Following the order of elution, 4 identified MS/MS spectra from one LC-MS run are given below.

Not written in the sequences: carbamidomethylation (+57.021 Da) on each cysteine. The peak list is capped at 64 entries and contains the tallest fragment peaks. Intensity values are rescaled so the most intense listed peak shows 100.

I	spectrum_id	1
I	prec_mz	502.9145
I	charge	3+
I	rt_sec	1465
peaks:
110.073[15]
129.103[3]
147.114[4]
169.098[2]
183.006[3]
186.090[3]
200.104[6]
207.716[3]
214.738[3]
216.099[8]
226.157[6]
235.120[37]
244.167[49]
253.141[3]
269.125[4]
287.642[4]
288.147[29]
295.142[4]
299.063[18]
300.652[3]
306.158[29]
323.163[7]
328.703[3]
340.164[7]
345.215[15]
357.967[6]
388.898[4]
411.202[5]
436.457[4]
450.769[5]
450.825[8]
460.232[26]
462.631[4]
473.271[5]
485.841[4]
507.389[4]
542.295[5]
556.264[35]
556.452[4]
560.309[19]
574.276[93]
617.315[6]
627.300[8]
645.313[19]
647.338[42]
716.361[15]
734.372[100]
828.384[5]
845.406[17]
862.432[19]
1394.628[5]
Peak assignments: y1 147.114, y2 244.167, y3 345.215, y4 473.271, y5 560.309, y6 647.338, y7 734.372, y8 862.432, b2 235.120, b3 306.158, b5 460.232, b6 574.276, b6^2 287.642, b7 645.313, b7^2 323.163, y1-H2O 129.103, y2-H2O 226.157, y5-H2O 542.295, y7-H2O 716.361, y8-NH3 845.406, b3-H2O 288.147, b6-H2O 556.264, b7-H2O 627.300, a7 617.315, int. PA 169.098, int. NA 186.090, int. AQ 200.104, int. QS 216.099, int. PGN 269.125, int. APGN 340.164, Imm-H 110.073
Top hit: HPAPGNAQSSSQTPK
Confidence: 99%
Mass error: -0.4 ppm
Explained intensity: 87%
Cleavages seen: 12 of 14
Protein: Interleukin-4 receptor subunit alpha (IL4R, P24394)
Protein positions: 796-810

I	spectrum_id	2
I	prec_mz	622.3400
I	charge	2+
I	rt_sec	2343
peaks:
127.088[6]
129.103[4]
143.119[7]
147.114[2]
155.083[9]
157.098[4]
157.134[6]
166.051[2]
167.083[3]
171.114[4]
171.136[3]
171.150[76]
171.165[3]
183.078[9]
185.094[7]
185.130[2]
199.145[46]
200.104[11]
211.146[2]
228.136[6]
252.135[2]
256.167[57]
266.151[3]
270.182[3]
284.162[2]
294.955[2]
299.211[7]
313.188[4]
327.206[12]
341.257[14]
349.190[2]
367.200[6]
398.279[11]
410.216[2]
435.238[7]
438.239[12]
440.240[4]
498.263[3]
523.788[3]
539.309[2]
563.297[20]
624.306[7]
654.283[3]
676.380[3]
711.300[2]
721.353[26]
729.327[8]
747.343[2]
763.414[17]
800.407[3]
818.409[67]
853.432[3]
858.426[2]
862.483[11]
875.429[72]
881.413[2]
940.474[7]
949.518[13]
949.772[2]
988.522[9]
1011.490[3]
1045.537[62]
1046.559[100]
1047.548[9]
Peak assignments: y1 147.114, y3 367.200, y4 438.239, y6 624.306, y7 721.353, y8 818.409, y9 875.429, y10 988.522, y11 1045.537, b2 199.145, b3 256.167, y1-H2O 129.103, y3-H2O 349.190, y8-H2O 800.407, a2 171.150, int. GP-CO 127.088, int. GL-CO 143.119, int. GP 155.083, int. VG 157.098, int. GL 171.114, int. GLG 228.136, int. GPP 252.135, int. VGL 270.182, int. VGLG 327.206
Top hit: VVGLGPPGEAGYK
Confidence: 99%
Mass error: +3.7 ppm
Explained intensity: 61%
Cleavages seen: 9 of 12
Protein: Interleukin-4 receptor subunit alpha (IL4R, P24394)
Protein positions: 592-604

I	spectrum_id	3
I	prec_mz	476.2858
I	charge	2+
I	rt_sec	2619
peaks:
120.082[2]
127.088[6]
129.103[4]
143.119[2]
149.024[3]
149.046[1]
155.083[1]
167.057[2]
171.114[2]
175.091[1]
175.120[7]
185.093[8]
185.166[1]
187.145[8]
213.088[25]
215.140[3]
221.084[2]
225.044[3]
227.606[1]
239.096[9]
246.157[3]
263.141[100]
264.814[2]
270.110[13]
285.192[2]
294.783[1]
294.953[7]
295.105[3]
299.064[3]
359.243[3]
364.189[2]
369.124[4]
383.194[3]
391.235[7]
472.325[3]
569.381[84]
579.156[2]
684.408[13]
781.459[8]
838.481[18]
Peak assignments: y1 175.120, y2 246.157, y3 359.243, y4 472.325, y5 569.381, y5^2 285.192, y6 684.408, y7 781.459, y7^2 391.235, y8 838.481, b2 171.114, b4 383.194, a2 143.119, int. GP-CO 127.088, int. GP 155.083, int. PD-CO 185.093, int. PD 213.088, int. GPD 270.110
Top hit: LGPDPLLAR
Confidence: 99%
Mass error: +2.2 ppm
Explained intensity: 56%
Cleavages seen: 8 of 8
Protein: Interleukin-4 receptor subunit alpha (IL4R, P24394)
Protein positions: 513-521

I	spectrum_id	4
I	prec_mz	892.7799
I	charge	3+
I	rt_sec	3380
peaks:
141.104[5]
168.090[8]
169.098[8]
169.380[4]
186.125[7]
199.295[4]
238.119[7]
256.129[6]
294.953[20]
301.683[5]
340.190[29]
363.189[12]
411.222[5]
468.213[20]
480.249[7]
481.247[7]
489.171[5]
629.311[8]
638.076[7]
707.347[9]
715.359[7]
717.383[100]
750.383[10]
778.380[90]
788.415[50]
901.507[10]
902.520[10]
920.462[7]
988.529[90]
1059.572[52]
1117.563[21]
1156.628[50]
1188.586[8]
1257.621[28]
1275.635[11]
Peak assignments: y3 363.189, y7 717.383, y8 788.415, y9 901.507, y10 988.529, y11 1059.572, y12 1156.628, y14^2 715.359, y15-NH3^2 750.383, int. PA-CO 141.104, int. PA 169.098, int. PAS-H2O 238.119, int. PAS 256.129, int. PLE 340.190
Top hit: (+43.01)-PDPSPGGVPLEASLCPASLAPSGISEK
Confidence: 90%
Mass error: +2.5 ppm
Explained intensity: 60%
Cleavages seen: 8 of 26
Protein: Interleukin-4 receptor subunit alpha (IL4R, P24394)
Protein positions: 762-788

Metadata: Sample species: Homo sapiens. The method of fragmentation was HCD.